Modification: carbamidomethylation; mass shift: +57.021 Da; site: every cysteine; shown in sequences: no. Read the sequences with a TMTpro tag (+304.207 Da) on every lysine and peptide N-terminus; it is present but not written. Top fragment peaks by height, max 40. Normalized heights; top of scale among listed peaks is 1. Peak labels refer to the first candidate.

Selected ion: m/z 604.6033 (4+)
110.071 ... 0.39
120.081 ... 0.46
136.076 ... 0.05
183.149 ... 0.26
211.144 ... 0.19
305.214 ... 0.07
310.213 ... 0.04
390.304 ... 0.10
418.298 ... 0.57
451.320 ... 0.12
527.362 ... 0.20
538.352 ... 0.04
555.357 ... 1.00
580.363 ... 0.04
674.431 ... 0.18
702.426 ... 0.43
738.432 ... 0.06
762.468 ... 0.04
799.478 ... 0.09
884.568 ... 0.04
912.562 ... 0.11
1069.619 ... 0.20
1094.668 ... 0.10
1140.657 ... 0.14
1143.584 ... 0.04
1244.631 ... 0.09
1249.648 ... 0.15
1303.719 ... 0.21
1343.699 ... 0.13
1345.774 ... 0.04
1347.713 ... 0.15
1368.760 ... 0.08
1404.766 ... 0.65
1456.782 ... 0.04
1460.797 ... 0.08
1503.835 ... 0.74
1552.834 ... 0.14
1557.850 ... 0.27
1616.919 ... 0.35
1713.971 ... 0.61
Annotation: nothing assigned
Leading candidate: no confident match

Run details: Species: Rattus norvegicus. Recorded for this sample: material: hippocampus; time: young adult (8 weeks old at start); tmt mix: ethanol gavage and water gavage rats; fraction: 22. Proteins were proteolysed with trypsin. Spectrometer: Q Exactive HF.